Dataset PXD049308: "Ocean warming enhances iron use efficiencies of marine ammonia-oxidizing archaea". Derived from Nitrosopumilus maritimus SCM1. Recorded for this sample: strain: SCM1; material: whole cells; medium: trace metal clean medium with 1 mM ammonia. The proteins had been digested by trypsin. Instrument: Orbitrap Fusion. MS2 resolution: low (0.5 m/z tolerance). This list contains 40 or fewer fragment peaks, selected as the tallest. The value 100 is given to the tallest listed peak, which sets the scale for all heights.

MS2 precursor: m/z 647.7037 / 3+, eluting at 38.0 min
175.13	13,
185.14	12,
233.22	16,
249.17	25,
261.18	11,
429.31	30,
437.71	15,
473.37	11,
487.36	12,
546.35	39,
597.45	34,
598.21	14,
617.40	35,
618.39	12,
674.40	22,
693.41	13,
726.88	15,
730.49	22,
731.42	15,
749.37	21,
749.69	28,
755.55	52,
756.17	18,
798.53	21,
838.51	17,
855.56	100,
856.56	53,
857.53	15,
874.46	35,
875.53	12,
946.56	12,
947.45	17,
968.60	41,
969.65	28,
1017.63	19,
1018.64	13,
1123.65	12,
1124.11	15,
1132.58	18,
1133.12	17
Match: SNKVPSFNVIGNSPLVLR
Probability: 0.90
Modifications: none
Monoisotopic mass: 1940.0843 Da
Protein's organism: Nitrosopumilus maritimus
Order not fixed by the main ion series: S1-V4, P5-N8, N12-S13, P14-L17
Ions assigned: y1 = 175.13; b2-NH3 = 185.14; b4 = 429.31; b8++ = 437.71; b9++ = 487.36; y5 = 597.45; y7 = 798.53; y8-NH3 = 838.51; y8 = 855.56; y8 M+1 = 856.56; b8 = 874.46; b8 M+1 = 875.53; y9 = 968.60; y9 M+1 = 969.65